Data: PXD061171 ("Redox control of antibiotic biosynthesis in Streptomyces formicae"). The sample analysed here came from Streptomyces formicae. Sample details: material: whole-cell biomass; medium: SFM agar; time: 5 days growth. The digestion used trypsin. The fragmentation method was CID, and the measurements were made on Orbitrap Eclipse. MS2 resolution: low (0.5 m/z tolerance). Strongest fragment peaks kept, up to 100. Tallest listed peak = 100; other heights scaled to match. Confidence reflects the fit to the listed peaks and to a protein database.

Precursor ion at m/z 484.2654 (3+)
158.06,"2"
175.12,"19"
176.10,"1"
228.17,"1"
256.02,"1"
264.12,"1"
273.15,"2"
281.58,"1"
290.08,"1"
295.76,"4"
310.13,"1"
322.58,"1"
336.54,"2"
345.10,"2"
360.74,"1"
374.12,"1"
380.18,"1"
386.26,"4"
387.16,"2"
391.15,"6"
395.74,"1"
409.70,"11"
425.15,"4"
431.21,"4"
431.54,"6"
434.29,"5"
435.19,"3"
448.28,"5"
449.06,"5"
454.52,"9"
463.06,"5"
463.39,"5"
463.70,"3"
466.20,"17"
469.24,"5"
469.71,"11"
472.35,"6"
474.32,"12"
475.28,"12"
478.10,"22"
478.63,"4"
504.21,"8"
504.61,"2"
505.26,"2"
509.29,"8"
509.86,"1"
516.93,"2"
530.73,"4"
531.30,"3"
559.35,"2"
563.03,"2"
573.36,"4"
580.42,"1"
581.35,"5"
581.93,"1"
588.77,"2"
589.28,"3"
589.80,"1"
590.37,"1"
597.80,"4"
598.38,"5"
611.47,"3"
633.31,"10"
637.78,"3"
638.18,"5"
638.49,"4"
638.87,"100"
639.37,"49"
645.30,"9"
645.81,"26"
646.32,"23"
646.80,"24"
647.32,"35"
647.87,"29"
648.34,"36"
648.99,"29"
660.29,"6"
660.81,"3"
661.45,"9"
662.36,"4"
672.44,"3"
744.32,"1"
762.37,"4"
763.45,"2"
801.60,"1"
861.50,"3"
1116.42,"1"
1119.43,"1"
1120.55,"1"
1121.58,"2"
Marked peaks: y1-NH3 (158.06), y1 (175.12), b2²⁺ (295.76), y3 (391.15), b4²⁺ (409.70), y7²⁺ (431.21), b1 (434.29), b5²⁺ (474.32), y4 (504.21), y8²⁺ (509.29), b6²⁺ (530.73), b2-NH3 (573.36), b7²⁺ (581.35), y5 (633.31), b8²⁺ (638.87), a3 (661.45), b3-NH3 (672.44), y6 (762.37), y6 isotope (763.45), y7 (861.50)
Peptide: (tmtpro)-ERVEEITDR
Confidence: 0.99
Modifications: a TMTpro tag on the N-terminus; Elemental formula: C54[13C]7H104N16[15N]2O22; Calculated monoisotopic mass: 1449.7748 Da; Error: -0.3 ppm; Measured neutral mass: 1449.774 Da; Residues whose order the peaks leave open: none